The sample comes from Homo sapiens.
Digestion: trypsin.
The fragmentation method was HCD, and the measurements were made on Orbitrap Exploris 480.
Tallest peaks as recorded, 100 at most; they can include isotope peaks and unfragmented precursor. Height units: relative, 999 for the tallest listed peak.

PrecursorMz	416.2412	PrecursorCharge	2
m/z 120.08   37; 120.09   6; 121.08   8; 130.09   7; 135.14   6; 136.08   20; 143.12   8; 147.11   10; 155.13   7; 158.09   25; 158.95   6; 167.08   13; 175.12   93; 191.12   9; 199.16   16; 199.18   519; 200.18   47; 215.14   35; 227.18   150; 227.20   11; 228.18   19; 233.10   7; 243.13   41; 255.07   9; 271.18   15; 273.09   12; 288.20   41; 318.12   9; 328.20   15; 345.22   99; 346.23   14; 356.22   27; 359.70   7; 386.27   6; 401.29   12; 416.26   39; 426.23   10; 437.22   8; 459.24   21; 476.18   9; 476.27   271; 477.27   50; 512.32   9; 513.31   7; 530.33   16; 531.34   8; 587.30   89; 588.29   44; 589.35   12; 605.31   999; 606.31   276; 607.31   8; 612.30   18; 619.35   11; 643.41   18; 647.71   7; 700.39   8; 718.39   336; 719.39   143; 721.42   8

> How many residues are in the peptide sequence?
Residues: 7.

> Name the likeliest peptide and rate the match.
  LLEMGLR (confidence 0.99)

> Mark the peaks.
- 158.09: y1-NH3
- 175.12: y1
- 199.18: a2
- 200.18: a2 iso1
- 215.14: int LE-CO
- 227.18: b2
- 228.18: b2 iso1
- 243.13: int LE
- 271.18: y2-NH3
- 288.20: y2
- 328.20: y3-NH3
- 345.22: y3
- 346.23: y3 iso1
- 356.22: b3
- 359.70: y6^2
- 459.24: y4-NH3
- 476.27: y4
- 477.27: y4 iso1
- 587.30: y5-H2O
- 605.31: y5
- 606.31: y5 iso1
- 607.31: y5 iso2
- 718.39: y6
- 719.39: y6 iso1